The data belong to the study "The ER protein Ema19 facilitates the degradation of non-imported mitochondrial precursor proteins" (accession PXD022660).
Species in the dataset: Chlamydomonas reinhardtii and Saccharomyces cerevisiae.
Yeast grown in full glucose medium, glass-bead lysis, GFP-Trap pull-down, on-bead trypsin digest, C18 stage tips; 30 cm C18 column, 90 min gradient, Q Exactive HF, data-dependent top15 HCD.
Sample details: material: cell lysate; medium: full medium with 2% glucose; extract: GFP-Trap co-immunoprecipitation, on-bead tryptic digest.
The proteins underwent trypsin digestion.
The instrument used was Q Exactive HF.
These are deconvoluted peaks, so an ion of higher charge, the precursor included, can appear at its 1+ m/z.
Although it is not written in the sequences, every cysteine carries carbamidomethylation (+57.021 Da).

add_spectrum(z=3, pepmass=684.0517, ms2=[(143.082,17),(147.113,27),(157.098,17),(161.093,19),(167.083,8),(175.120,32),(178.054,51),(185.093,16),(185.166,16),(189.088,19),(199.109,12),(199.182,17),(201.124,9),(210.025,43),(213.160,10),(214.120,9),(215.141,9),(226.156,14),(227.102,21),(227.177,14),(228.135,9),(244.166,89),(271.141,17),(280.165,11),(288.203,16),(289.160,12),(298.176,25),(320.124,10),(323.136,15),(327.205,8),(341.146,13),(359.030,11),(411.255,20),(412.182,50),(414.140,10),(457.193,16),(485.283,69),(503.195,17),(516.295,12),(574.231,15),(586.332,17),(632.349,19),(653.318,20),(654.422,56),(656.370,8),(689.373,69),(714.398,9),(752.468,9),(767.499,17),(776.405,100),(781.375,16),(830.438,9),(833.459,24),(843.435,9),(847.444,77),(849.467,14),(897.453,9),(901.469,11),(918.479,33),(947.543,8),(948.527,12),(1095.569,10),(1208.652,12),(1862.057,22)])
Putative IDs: {"STPEETPVKQSVIPSIIPK": 0.90}
PTMs: none; Molecular formula: C92H156N22O30; Calculated mass: 2049.1358 Da; Precursor mass error: -1.2 ppm; Share of listed intensity explained: 29%; Bond coverage: 6 of 18; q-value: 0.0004; Protein match: Phosphopantothenoylcysteine decarboxylase subunit SIS2 (SIS2, P36024); Protein positions: 228-246; Protein's organism: Saccharomyces cerevisiae; Neutral mass: 2049.133 Da
Assigned peaks: {"244.166": "y2", "847.444": "b16(2+)", "654.422": "y6", "147.113": "y1", "298.176": "int. TPV", "1862.057": "y17", "653.318": "int. PEETPV", "189.088": "b2", "161.093": "a2", "767.499": "y7", "457.193": "int. TPEE", "226.156": "y2-H2O", "280.165": "int. TPV-H2O"}